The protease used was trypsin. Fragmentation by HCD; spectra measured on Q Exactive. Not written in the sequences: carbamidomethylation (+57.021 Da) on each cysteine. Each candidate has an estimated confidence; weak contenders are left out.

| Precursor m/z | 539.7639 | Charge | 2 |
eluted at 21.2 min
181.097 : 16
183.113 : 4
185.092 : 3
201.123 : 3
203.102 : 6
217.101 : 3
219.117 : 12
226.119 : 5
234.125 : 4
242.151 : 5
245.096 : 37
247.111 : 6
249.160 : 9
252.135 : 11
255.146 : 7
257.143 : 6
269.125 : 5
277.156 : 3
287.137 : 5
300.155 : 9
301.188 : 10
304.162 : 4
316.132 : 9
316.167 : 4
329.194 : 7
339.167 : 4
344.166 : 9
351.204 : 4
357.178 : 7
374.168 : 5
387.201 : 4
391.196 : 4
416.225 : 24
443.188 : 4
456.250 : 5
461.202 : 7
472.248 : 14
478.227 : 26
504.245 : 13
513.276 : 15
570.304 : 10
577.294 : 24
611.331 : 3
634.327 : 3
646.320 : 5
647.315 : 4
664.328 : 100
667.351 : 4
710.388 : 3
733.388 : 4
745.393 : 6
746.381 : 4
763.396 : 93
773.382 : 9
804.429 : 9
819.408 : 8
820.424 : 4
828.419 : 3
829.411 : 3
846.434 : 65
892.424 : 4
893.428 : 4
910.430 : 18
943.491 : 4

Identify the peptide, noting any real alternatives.
APM(+15.99)VSVSSER, probability 0.99

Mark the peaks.
m/z 304.16: y2
m/z 391.20: y3
m/z 478.23: y4
m/z 577.29: y5
m/z 664.33: y6
m/z 763.40: y7
m/z 910.43: y8
m/z 504.25: y9^2
m/z 316.13: b3
m/z 287.14: y2-NH3
m/z 374.17: y3-NH3
m/z 461.20: y4-NH3
m/z 646.32: y6-H2O
m/z 745.39: y7-H2O
m/z 846.43: y8-CH4SO
m/z 892.42: y8-H2O
m/z 943.49: y9-CH4SO
m/z 472.25: y9-CH4SO^2
m/z 252.14: b3-CH4SO
m/z 351.20: b4-CH4SO
m/z 217.10: internal PM(+15.99)-CO
m/z 219.12: internal M(+15.99)V-CO
m/z 245.10: internal PM(+15.99)
m/z 247.11: internal M(+15.99)V
m/z 344.17: internal PM(+15.99)V
m/z 893.43: y8-H2O+i

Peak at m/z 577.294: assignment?
The ion at m/z 577.294 is y5, corresponding to the last 5 residues (VSSER), charge 1+.